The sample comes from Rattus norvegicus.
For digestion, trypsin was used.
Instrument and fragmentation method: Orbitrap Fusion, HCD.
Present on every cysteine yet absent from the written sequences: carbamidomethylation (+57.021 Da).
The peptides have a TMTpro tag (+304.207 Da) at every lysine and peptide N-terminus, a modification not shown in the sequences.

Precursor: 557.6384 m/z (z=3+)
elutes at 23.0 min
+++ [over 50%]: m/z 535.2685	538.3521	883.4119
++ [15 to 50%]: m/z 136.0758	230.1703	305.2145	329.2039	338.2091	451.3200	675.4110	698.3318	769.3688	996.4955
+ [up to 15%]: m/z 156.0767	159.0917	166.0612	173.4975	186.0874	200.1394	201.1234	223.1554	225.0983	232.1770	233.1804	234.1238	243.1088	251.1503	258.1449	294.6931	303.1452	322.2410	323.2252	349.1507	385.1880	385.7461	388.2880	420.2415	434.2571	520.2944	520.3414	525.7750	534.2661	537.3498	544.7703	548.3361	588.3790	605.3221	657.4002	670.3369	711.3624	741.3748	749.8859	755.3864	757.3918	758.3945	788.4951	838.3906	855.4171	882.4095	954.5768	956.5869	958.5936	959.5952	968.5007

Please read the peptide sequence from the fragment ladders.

The neutral mass calculated from the precursor m/z 557.6384 and charge 3+ is 1669.893 Da.

y series, C-terminal residue first, counted from water plus a proton (19.018):
y1 451.3200: +432.3022 = K(+304.21)
y2 538.3521: +87.0321 = S
y3 675.4110: +137.0589 = H
y4 788.4951: +113.0841 = L/I
From the last y ion to the whole peptide (MH+): 882.41 = a gap (residues unknown)

b ions: N-terminus first, starting mass one proton (1.007):
b1 420.2415: +419.2342 = D with the terminal +304.21
b2 535.2685: +115.0270 = D
b3 698.3318: +163.0633 = Y
b4 769.3688: +71.0370 = A
b5 883.4119: +114.0431 = N
b6 996.4955: +113.0836 = L/I
Taking water and the last b ion from MH+ leaves 656.39 = a gap (residues unknown)

The match is DDYANLHSK (calculated mass 1669.892 Da). The mass differences alone cannot distinguish L from I.

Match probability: 99%
Interpreted peaks: 451.32 (y1+), 538.35 (y2+), 675.41 (y3+), 338.21 (y3++), 788.50 (y4+), 420.24 (b1+), 535.27 (b2+), 698.33 (b3+), 769.37 (b4+), 883.41 (b5+), 996.50 (b6+), 520.34 (y2-H2O+), 657.40 (y3-H2O+), 329.20 (y3-H2O++), 385.75 (y4-H2O++), 670.34 (a3+), 741.37 (a4+), 855.42 (a5+), 968.50 (a6+), 186.09 (internal AN), 223.16 (internal LH-CO), 225.10 (internal HS), 251.15 (internal LH), 349.15 (internal YAN), 136.08 (imm(Y)), 305.21 (tag ion)